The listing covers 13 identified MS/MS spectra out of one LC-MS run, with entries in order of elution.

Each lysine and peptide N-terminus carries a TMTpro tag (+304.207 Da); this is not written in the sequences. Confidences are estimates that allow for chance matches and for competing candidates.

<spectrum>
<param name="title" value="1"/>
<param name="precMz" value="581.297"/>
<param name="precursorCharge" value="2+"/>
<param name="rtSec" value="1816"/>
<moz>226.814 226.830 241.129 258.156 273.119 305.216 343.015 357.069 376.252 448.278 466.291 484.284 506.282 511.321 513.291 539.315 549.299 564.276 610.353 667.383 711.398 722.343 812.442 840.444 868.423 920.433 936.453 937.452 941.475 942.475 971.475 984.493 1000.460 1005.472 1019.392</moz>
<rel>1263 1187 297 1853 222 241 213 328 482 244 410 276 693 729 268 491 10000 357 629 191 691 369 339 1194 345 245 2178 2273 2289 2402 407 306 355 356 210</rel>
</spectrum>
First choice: AYATEM[Oxidation]R, 90%
Fragment assignments: 549.299 = prec-CH4SO++; 258.156 = y2-CH4SO; 840.444 = b5; 511.321 = a2; 711.398 = b4; 610.353 = b3; 539.315 = b2; 376.252 = b1; 722.343 = y6-CH4SO; 305.216 = cleaved tag

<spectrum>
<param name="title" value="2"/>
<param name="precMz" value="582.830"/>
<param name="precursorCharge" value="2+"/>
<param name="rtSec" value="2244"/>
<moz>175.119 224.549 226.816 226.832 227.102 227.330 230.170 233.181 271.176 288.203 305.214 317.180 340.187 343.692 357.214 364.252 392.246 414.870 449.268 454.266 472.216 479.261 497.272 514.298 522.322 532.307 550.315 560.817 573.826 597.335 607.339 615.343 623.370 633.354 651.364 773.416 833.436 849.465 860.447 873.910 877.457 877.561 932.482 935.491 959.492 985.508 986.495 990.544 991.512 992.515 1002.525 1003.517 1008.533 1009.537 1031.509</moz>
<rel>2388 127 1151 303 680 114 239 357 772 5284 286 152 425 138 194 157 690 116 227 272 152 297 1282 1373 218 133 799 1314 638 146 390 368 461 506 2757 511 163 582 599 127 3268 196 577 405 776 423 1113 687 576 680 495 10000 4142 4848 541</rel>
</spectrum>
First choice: SGTTPELR, 99%
Fragment assignments: 288.203 = y2; 877.457 = b6; 651.364 = b4; 175.119 = y1; 514.298 = y4; 497.272 = y4-NH3; 550.315 = b3; 271.176 = y2-NH3; 392.246 = b1; 990.544 = b7; 573.826 = prec-H2O++; 849.465 = a6; 773.416 = y7; 633.354 = b4-H2O; 623.370 = a4; 340.187 = int. PEL; 615.343 = y5; 305.214 = cleaved tag; 449.268 = b2; 522.322 = a3; 364.252 = a1; 597.335 = y5-H2O; 532.307 = b3-H2O

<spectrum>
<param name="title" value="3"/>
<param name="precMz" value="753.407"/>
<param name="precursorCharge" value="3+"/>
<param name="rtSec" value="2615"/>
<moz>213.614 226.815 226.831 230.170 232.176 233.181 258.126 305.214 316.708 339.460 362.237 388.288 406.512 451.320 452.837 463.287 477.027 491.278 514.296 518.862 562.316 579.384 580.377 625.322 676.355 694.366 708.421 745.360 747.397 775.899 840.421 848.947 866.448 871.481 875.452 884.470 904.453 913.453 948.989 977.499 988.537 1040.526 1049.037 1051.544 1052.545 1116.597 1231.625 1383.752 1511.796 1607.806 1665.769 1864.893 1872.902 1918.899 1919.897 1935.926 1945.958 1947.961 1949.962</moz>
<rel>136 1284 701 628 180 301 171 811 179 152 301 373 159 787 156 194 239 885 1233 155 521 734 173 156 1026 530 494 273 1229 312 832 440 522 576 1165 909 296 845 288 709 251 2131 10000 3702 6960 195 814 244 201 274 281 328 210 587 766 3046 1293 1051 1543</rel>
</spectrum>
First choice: GEANAQLQDRYEQK, 99%
Fragment assignments: 514.296 = y5++; 747.397 = b5; 875.452 = b6; 676.355 = b4; 884.470 = y12++; 491.278 = b2; 840.421 = b12++; 1231.625 = b9; 305.214 = cleaved tag; 451.320 = y1; 579.384 = y2; 871.481 = y4; 694.366 = b10++; 562.316 = b3; 708.421 = y3; 848.947 = y11++; 775.899 = b11++; 362.237 = b1; 904.453 = b13++; 948.989 = y13++; 988.537 = b7; 1383.752 = y8; 1116.597 = b8; 463.287 = a2

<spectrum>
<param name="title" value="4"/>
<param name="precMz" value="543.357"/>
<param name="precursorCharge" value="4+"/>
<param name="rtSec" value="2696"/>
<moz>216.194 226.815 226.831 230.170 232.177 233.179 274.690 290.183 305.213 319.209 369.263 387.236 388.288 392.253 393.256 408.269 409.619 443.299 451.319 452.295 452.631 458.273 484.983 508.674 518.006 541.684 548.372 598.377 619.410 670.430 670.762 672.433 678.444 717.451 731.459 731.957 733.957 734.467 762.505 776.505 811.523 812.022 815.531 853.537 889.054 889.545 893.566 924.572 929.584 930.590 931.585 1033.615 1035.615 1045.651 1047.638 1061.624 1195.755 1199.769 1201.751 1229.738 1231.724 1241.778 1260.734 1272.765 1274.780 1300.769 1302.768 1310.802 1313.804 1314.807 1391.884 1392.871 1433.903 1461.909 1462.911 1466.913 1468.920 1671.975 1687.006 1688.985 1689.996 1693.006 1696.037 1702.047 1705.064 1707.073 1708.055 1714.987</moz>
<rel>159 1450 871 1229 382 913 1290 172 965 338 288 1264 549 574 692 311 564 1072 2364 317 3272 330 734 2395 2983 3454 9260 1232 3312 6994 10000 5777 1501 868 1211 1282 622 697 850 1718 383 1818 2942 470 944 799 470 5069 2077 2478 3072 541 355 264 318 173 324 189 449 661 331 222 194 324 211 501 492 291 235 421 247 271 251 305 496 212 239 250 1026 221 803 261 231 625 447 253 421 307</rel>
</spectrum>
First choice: KGKEPVAPK, 99%
Fragment assignments: 548.372 = y2; 541.684 = b7+++; 619.410 = y3; 452.631 = b4+++; 518.006 = b6+++; 815.531 = y5; 451.319 = y1; 812.022 = b7++; 776.505 = b6++; 678.444 = b4++; 274.690 = y2++; 305.213 = cleaved tag; 717.451 = y8++; 484.983 = b5+++; 409.619 = b3+++; 408.269 = y5++; 369.263 = b1++; 1433.903 = y8

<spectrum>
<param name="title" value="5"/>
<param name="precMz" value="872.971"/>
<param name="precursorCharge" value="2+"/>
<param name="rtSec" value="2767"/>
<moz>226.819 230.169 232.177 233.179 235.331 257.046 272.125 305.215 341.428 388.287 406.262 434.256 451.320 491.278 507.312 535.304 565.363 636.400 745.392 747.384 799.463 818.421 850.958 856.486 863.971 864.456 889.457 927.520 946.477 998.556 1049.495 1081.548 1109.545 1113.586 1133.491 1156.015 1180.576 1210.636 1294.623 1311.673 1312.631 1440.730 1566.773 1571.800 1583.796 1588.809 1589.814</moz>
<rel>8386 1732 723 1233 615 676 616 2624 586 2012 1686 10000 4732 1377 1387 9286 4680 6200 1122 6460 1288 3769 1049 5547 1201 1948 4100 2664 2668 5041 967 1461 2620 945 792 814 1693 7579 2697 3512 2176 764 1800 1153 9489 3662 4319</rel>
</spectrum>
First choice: ETPDAAGYANK, 99%
Fragment assignments: 434.256 = b1; 535.304 = b2; 1210.636 = y9; 747.384 = b4; 636.400 = y3; 856.486 = y5; 998.556 = y7; 451.320 = y1; 565.363 = y2; 889.457 = b6; 818.421 = b5; 1311.673 = y10; 1294.623 = b10; 946.477 = b7; 927.520 = y6; 305.215 = cleaved tag; 1109.545 = b8; 864.456 = prec-NH3++; 1180.576 = b9; 406.262 = a1; 1081.548 = a8; 507.312 = a2; 799.463 = y4; 863.971 = prec-H2O++; 1113.586 = y8

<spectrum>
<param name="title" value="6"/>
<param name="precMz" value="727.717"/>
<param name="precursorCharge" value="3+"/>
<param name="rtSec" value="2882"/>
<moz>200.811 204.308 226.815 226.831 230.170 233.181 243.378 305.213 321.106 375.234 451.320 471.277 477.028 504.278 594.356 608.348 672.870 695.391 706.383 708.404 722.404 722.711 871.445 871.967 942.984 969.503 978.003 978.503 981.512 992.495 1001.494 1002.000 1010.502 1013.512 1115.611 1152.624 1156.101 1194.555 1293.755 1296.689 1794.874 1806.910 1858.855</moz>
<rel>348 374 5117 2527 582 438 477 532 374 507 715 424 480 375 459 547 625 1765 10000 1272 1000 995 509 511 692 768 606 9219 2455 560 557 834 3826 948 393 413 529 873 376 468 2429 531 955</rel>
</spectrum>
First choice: AKDEYEVM[Oxidation]SESIR, 90%
Fragment assignments: 706.383 = prec-CH4SO+++; 722.404 = b7++; 672.870 = b6++; 608.348 = b5++; 305.213 = cleaved tag; 1806.910 = b10; 375.234 = y3; 504.278 = y4

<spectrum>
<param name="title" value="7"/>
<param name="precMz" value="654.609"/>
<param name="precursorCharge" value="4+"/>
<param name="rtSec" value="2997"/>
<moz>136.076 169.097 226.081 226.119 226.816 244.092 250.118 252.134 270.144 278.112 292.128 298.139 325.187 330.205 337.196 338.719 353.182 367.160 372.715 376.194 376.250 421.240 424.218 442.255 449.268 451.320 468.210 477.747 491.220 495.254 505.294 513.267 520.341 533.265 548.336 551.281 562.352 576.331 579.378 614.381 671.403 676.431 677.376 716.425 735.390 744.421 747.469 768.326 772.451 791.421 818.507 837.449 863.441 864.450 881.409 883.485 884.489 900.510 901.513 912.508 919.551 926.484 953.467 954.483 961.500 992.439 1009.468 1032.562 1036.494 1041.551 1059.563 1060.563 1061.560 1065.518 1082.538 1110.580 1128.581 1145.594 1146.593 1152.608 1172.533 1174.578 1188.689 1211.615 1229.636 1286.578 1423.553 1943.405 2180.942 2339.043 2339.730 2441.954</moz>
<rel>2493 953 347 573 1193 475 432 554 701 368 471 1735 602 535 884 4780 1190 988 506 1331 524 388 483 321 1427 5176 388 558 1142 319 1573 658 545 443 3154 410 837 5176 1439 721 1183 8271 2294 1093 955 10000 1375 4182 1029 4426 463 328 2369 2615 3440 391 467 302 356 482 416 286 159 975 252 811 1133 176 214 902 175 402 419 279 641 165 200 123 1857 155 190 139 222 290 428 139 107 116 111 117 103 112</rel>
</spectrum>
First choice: AEAPAPAESTPTPTATAAPQK, 99%
Fragment assignments: 744.421 = b5; 676.431 = y3; 451.320 = y1; 576.331 = b3; 338.719 = y3++; 548.336 = a3; 298.139 = int. EAP; 505.294 = b2; 579.378 = y2; 747.469 = y4; 716.425 = a5; 169.097 = int. AP; 1041.551 = b8; 562.352 = y2-NH3; 270.144 = int. PTA; 513.267 = int. PTATAA; 226.119 = int. PQ; 252.134 = int. PTA-H2O; 330.205 = y3-NH3++; 376.250 = b1; 912.508 = b7; 818.507 = y5; 1229.636 = b10; 919.551 = y6; 1211.615 = b10-H2O; 1188.689 = y9; 1128.581 = b9; 1110.580 = b9-H2O
Probably co-isolated: SGVENYQINYDSNR/3 at m/z 654.99, with 376.194 = y3; 449.268 = b2; 491.220 = y4; 677.376 = b4; 768.326 = y6; 791.421 = b5; 881.409 = y7; 954.483 = b6; 1009.468 = y8; 1082.538 = b7; 1172.533 = y9; 1286.578 = y10

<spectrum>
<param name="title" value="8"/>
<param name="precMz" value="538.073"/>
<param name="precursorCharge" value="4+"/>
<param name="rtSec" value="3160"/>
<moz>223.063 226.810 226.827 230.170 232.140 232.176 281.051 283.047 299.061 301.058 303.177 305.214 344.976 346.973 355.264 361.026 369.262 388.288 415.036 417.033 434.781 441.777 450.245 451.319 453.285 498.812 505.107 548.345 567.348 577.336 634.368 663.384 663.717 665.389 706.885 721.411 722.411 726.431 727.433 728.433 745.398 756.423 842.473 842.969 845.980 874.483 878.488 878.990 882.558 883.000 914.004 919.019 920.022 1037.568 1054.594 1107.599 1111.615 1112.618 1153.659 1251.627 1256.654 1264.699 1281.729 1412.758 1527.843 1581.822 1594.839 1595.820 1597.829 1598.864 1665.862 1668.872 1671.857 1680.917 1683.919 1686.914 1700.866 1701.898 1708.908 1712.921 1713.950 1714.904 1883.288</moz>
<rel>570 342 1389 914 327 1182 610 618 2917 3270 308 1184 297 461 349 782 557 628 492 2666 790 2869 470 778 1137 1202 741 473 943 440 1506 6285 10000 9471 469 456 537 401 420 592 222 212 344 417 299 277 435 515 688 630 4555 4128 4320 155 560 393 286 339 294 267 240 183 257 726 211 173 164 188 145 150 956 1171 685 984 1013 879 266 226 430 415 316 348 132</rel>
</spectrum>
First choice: KMQVGDKFAGR, 90%
Fragment assignments: 441.777 = y5++; 634.368 = b6++; 498.812 = b3++; 305.214 = cleaved tag; 567.348 = b7+++; 434.781 = b2++; 1412.758 = y10; 1054.594 = y7; 369.262 = b1++; 548.345 = b4++; 450.245 = y4; 706.885 = y10++; 577.336 = y8++; 232.140 = y2; 303.177 = y3; 1153.659 = y8; 1281.729 = y9; 1264.699 = y9-NH3; 1037.568 = y7-NH3

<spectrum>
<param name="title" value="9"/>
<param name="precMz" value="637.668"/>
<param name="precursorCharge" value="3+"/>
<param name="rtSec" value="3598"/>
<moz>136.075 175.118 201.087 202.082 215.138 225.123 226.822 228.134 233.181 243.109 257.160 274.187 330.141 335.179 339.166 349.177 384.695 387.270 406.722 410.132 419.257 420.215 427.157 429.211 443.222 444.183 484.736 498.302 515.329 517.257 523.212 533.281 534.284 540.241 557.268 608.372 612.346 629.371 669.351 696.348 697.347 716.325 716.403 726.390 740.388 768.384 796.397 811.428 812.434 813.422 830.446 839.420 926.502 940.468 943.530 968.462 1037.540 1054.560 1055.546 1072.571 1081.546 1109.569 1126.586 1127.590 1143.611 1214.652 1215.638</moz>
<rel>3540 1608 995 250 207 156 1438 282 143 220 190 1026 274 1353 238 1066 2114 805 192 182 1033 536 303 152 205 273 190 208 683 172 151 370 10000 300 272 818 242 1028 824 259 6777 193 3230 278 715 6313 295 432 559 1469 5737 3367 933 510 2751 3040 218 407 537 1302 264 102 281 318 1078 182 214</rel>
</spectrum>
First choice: NDYAAELNSNQLVR, 99%
Fragment assignments: 534.284 = b2; 697.347 = b3; 768.384 = b4; 830.446 = y7; 136.075 = imm(Y); 839.420 = b5; 716.403 = y6; 968.462 = b6; 943.530 = y8; 175.118 = y1; 813.422 = y7-NH3; 1072.571 = y9; 1143.611 = y10; 419.257 = b1; 629.371 = y5; 274.187 = y2; 201.087 = int. AE; 926.502 = y8-NH3; 669.351 = a3; 387.270 = y3; 740.388 = a4; 515.329 = y4; 812.434 = y7-H2O; 1055.546 = y9-NH3; 940.468 = a6; 811.428 = a5; 1054.560 = y9-H2O; 1127.590 = y10-NH3 isotope; 228.134 = int. LN; 1126.586 = y10-NH3; 330.141 = int. SNQ; 444.183 = int. NSNQ; 1081.546 = b7; 202.082 = int. NS; 612.346 = y5-NH3; 243.109 = int. NQ; 498.302 = y4-NH3; 443.222 = int. SNQL; 406.722 = y7-H2O++; 257.160 = y2-NH3; 1214.652 = y11; 517.257 = b2-NH3; 429.211 = int. LNSN

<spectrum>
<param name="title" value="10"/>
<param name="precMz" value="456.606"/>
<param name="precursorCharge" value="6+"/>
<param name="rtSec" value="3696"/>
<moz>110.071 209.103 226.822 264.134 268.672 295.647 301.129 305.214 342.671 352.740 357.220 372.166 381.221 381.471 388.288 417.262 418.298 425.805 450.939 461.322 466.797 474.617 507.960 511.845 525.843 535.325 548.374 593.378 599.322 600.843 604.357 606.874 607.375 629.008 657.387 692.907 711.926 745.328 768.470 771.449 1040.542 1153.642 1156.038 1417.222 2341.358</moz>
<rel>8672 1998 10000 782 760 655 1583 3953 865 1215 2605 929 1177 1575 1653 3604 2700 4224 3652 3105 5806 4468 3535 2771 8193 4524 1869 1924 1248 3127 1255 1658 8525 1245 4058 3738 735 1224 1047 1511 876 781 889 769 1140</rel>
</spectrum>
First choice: LKAEYHALMHVERPK, 99%
Fragment assignments: 110.071 = imm(H); 607.375 = b5++; 525.843 = b4++; 466.797 = y5++; 535.325 = y6++; 474.617 = b7+++; 425.805 = b2++; 657.387 = y8++; 305.214 = cleaved tag; 692.907 = y9++; 450.939 = b6+++; 417.262 = y4++; 507.960 = y10+++; 600.843 = y7++; 461.322 = b3++; 418.298 = b1; 357.220 = y6+++; 209.103 = int. HA; 548.374 = y2; 301.129 = int. YH; 629.008 = y13+++; 352.740 = y3++; 372.166 = int. YHA

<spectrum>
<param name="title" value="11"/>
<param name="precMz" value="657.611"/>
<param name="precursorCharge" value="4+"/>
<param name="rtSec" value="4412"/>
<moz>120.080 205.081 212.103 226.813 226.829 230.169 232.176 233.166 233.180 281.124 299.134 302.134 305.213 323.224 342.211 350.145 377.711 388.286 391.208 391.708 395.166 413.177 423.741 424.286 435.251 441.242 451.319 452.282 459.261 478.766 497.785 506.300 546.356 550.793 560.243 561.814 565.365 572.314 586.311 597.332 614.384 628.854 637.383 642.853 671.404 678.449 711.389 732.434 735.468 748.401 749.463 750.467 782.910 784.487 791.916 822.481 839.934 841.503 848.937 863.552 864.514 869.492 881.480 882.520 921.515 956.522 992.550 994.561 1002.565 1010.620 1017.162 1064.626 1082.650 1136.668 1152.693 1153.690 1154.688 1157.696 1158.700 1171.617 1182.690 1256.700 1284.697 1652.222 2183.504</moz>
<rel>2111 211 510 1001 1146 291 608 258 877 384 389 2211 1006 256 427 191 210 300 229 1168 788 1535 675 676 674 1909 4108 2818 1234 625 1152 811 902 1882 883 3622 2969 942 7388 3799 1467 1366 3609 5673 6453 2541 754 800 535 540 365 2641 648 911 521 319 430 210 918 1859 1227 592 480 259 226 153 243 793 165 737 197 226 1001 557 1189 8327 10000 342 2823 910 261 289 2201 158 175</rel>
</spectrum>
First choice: QIWHSSGAIPGGSNFIGYK, 99%
Fragment assignments: 586.311 = b8++; 671.404 = y3; 642.853 = b9++; 451.319 = y1; 1284.697 = b9; 120.080 = imm(F); 550.793 = b7++; 413.177 = int. PGGSN; 614.384 = y2; 305.213 = cleaved tag; 848.937 = b14++; 784.487 = y4; 1171.617 = b8; 546.356 = b2; 560.243 = int. PGGSNF; 732.434 = b3; 435.251 = b4++; 782.910 = b13-H2O++; 478.766 = b5++; 869.492 = b4; 748.401 = b12++; 791.916 = b13++; 212.103 = int. PGG; 839.934 = b14-H2O++; 299.134 = int. PGGS; 1256.700 = a9; 841.503 = a4; 956.522 = b5

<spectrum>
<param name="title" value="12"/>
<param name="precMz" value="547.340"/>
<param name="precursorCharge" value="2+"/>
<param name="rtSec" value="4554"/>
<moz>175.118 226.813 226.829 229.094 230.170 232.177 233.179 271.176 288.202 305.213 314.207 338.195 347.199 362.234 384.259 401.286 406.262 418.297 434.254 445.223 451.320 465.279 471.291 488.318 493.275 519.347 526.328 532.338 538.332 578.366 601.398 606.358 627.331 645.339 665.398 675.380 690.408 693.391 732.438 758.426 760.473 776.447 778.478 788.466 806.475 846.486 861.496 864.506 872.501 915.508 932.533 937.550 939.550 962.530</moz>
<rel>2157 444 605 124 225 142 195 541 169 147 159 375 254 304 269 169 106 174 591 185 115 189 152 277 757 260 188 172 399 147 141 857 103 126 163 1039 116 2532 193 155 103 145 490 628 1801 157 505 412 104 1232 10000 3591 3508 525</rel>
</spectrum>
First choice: GMLSLIR, 99%
Fragment assignments: 693.391 = b4; 175.118 = y1; 806.475 = b5; 675.380 = b4-H2O; 606.358 = b3; 493.275 = b2; 788.466 = b5-H2O; 271.176 = y2-NH3; 778.478 = a5; 538.332 = prec-H2O++; 362.234 = b1; 488.318 = y4; 384.259 = y3-NH3; 732.438 = y6; 465.279 = a2; 288.202 = y2; 401.286 = y3; 665.398 = a4; 314.207 = int. LSL; 471.291 = y4-NH3; 305.213 = cleaved tag; 578.366 = a3; 601.398 = y5

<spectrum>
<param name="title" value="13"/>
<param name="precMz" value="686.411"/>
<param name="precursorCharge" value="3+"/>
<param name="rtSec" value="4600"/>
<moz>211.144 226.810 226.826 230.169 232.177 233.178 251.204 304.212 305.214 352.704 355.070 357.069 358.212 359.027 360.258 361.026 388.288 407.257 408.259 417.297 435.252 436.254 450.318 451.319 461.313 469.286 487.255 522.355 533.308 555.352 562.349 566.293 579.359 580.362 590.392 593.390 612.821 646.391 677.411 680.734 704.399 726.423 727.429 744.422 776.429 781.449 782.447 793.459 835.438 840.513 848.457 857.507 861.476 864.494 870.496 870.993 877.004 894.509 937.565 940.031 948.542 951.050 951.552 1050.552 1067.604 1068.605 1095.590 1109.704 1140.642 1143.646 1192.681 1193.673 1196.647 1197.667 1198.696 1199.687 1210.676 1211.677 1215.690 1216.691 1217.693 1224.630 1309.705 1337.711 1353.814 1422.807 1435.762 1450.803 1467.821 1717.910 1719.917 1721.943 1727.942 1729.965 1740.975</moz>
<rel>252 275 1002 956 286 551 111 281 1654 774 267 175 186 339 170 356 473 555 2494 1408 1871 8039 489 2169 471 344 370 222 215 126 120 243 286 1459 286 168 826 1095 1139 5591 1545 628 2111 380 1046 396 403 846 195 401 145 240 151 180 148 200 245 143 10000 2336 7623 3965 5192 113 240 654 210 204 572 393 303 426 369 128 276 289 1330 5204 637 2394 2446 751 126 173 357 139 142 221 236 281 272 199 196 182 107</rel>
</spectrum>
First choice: RQDMIFEILKR, 99%
Fragment assignments: 680.734 = prec-NH3+++; 305.214 = cleaved tag; 704.399 = b3; 417.297 = y4++; 677.411 = y8++; 612.821 = b7++; 352.704 = b3++; 1224.630 = b7; 726.423 = y9-NH3++; 461.313 = b1; 1353.814 = y8; 590.392 = y2-NH3; 304.212 = y2++; 1450.803 = b9; 1095.590 = b6; 1109.704 = y6; 835.438 = b4; 1337.711 = b8; 1422.807 = a9; 555.352 = y6++

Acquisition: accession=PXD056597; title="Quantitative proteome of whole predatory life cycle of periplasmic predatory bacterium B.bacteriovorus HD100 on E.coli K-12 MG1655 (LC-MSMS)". Species of origin: Bdellovibrio bacteriovorus HD100. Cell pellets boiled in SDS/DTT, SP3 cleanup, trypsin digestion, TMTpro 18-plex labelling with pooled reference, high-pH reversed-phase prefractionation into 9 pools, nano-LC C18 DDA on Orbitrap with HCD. Recorded for this sample: strain: HD100 and K-12 MG1655; material: cell pellet; genotype: wild type; medium: Ca/HEPES buffer. Digestion was done with trypsin. The spectra were recorded on Orbitrap Fusion Lumos.